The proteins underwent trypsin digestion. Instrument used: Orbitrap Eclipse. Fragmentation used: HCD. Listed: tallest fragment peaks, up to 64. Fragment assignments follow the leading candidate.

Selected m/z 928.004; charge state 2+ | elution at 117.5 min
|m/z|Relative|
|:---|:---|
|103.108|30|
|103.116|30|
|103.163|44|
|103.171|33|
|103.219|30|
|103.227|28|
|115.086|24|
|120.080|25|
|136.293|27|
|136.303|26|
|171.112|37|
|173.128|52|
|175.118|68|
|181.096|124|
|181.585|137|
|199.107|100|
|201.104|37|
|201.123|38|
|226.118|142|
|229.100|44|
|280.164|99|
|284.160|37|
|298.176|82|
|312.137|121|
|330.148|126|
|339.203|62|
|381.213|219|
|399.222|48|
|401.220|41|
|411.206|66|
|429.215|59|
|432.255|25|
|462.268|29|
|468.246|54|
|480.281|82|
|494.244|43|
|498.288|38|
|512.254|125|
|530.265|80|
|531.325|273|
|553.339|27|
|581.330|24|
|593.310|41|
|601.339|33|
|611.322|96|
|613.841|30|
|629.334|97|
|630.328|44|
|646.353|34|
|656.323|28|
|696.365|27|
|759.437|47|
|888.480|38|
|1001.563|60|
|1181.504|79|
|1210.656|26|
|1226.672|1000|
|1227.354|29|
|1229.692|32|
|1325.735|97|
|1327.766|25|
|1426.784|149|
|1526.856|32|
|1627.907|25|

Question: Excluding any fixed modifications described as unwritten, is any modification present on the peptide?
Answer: No reportable modification.

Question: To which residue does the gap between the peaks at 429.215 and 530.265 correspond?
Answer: The spacing comes out at 101.050. That corresponds to threonine (T), residue mass 101.048.

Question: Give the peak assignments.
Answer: [(175.118, "y1 +R"), (432.255, "y4 +GLS"), (531.325, "y5 +V"), (646.353, "y6 +D"), (759.437, "y7 +L"), (888.480, "y8 +E"), (1001.563, "y9 +L"), (1226.672, "y11 +PQ"), (613.841, "y11++"), (1325.735, "y12 +V"), (1426.784, "y13 +T"), (229.100, "b2 +MP"), (330.148, "b3 +T"), (429.215, "b4 +V"), (530.265, "b5 +T"), (629.334, "b6 +V"), (312.137, "b3-H2O"), (411.206, "b4-H2O"), (512.254, "b5-H2O"), (611.322, "b6-H2O"), (201.104, "a2"), (401.220, "a4"), (601.339, "a6"), (171.112, "int(GL)"), (173.128, "int(TV-CO)"), (181.096, "int(PT-H2O)"), (199.107, "int(PT)"), (201.123, "int(TV)"), (226.118, "int(PQ)"), (280.164, "int(PTV-H2O)"), (298.176, "int(PTV)"), (339.203, "int(PQL)"), (399.222, "int(PTVT)"), (468.246, "int(PQLE)"), (498.288, "int(PTVTV)"), (581.330, "int(PQLEL)")]

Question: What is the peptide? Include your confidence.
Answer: MPTVTVPQLELDVGLSR, firm, 99%

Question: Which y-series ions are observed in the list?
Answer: y1, y4, y5, y6, y7, y8, y9, y11, y12 and y13.